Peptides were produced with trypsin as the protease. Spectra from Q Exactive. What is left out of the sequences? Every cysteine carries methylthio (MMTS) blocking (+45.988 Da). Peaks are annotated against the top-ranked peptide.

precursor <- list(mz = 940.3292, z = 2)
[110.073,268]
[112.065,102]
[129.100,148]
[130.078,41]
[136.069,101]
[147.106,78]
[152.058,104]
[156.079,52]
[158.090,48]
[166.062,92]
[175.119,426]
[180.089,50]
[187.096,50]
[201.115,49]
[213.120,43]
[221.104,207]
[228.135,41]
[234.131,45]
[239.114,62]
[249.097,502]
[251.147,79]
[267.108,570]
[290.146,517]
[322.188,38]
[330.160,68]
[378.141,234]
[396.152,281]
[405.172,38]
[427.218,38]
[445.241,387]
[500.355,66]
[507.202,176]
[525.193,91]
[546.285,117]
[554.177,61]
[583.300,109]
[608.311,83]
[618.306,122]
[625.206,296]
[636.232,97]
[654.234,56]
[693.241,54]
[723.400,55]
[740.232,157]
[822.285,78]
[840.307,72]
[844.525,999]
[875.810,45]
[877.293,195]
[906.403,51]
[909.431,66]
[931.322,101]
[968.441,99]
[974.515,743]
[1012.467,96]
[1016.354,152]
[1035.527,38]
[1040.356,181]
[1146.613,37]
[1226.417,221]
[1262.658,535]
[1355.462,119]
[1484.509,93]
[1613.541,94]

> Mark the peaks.
y1 = 175.119, y2 = 290.146, y3 = 405.172, y4 = 554.177, y5 = 625.206, y6 = 740.232, y7 = 877.293, y8 = 1040.356, y10 = 1226.417, y11 = 1355.462, y12 = 1484.509, y13 = 1613.541, y14²⁺ = 875.810, b2 = 267.108, b3 = 396.152, b4 = 525.193, b5 = 654.234, b7 = 840.307, y1-NH3 = 158.090, b2-H2O = 249.097, b3-H2O = 378.141, b5-H2O = 636.232, b6-H2O = 693.241, b7-H2O = 822.285, a2 = 239.114, parent-H2O²⁺ = 931.322, imm. H = 110.073

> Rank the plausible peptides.
EHEEEGEYHDACDDR
Assignment confidence: secure, 99%
Alternatives: -